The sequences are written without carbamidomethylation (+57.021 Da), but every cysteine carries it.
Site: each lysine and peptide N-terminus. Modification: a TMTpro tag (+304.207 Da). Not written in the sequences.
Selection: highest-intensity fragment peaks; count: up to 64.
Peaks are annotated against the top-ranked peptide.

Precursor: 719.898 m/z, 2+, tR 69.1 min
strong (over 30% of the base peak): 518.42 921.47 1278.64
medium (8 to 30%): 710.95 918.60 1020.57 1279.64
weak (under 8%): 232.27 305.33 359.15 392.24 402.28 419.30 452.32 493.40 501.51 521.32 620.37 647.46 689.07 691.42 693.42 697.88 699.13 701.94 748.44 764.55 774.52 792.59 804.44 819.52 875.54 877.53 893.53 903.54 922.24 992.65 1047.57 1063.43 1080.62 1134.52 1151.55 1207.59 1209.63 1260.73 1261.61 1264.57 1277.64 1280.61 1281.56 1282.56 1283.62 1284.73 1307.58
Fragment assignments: y3 (419.30); y4 (518.42); y6 (748.44); y7 (819.52); y8 (918.60); y9 (1047.57); b1 (392.24); b2 (521.32); b3 (620.37); b4 (691.42); b5 (792.59); b6 (921.47); b7 (1020.57); b9 (1264.57); y3-NH3 (402.28); b6-H2O (903.54); precursor-H2O++ (710.95)
ID: SEVATEVPFR
Confidence in the match: near certain
Next best: -
Monoisotopic mass: 1437.7788 Da | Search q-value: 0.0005 | From protein: S-arrestin (Sag, P20443) | Residues: 346-355 | Neutral mass: 1437.781 Da | Order not fixed by the main ion series: P8-F9

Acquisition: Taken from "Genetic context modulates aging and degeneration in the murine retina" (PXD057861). Taxonomy: Mus musculus. Digestion protease: trypsin. The fragmentation method was CID, and the measurements were made on Orbitrap Eclipse. Expect fragment mass errors of up to 0.5 m/z.